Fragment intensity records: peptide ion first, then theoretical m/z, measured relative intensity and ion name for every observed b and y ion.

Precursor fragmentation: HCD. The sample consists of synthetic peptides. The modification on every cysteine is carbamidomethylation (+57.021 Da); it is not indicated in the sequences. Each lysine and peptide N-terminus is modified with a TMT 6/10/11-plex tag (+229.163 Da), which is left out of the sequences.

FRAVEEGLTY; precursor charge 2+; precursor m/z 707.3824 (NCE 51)
182.081, 100 <y1>
283.129, 18 <y2>
377.239, 49 <b1>
416.748, 36 <b5 2+>
481.269, 18 <b6 2+>
509.780, 11 <b7 2+>
533.340, 27 <b2>
604.377, 13 <b3>
703.445, 11 <b4>
832.488, 31 <b5>
961.530, 20 <b6>
1018.552, 11 <b7>

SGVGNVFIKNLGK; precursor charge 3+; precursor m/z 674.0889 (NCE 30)
317.202, 29 <b1>
376.276, 86 <y1>
433.297, 71 <y2>
473.292, 14 <b3>
509.345, 29 <y5 2+>
546.381, 43 <y3>
565.887, 43 <y6 2+>
639.421, 57 <y7 2+>
644.357, 29 <b5>
660.424, 71 <y4>
680.921, 100 <b9 2+>
688.955, 29 <y8 2+>
737.943, 71 <b10 2+>
743.425, 43 <b6>
745.977, 14 <y9 2+>
774.487, 29 <y10 2+>
794.485, 86 <b11 2+>
822.995, 14 <b12 2+>
852.532, 57 <y12 2+>
890.493, 29 <b7>
1003.577, 29 <b8>
1017.682, 29 <y5>

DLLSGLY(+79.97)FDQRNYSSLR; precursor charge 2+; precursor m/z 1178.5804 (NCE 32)
175.119, 32 <y1>
288.203, 7 <y2>
345.197, 49 <b1>
375.235, 10 <y3>
458.281, 39 <b2>
462.267, 9 <y4>
512.270, 6 <y8 2+>
571.365, 44 <b3>
625.330, 12 <y5>
643.318, 3 <y10 2+>
658.397, 25 <b4>
715.419, 15 <b5>
739.373, 13 <y6>
828.503, 19 <b6>
849.885, 5 <y13 2+>
866.419, 2 <b12 2+>
893.401, 13 <y14 2+>
947.951, 5 <b13 2+>
949.943, 5 <y15 2+>
1006.485, 97 <y16 2+>
1023.533, 100 <y8>
1071.532, 10 <b7>
1091.525, 12 <b16 2+>
1218.601, 5 <b8>
1285.628, 6 <y10>
1333.628, 62 <b9>
1528.658, 6 <y11>
1698.764, 4 <y13>
1785.796, 7 <y14>

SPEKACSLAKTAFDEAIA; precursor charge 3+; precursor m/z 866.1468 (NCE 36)
203.139, 33 <y2>
317.202, 100 <b1>
450.781, 19 <b4 2+>
486.300, 19 <b5 2+>
543.298, 24 <b3>
566.315, 19 <b6 2+>
609.831, 24 <b7 2+>
666.373, 24 <b8 2+>
701.892, 19 <b9 2+>
733.409, 24 <y12 2+>
880.521, 14 <b10 2+>
900.555, 5 <b4>
931.045, 10 <b11 2+>
966.563, 10 <b12 2+>
971.593, 5 <b5>
1097.611, 14 <b14 2+>
1131.623, 5 <b6>
1140.619, 14 <y17 2+>
1162.132, 19 <b15 2+>
1194.657, 5 <y9>
1197.651, 10 <b16 2+>

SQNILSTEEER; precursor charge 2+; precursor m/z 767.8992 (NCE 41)
175.119, 80 <y1>
304.162, 73 <y2>
317.202, 33 <b1>
433.204, 27 <y3>
445.261, 30 <b2>
559.304, 100 <b3>
562.247, 8 <y4>
663.294, 9 <y5>
672.388, 67 <b4>
750.326, 21 <y6>
785.472, 38 <b5>
863.411, 22 <y7>
872.504, 17 <b6>
973.552, 6 <b7>
976.495, 10 <y8>
1090.537, 12 <y9>
1102.594, 10 <b8>
1218.596, 9 <y10>
1231.637, 7 <b9>
1360.679, 11 <b10>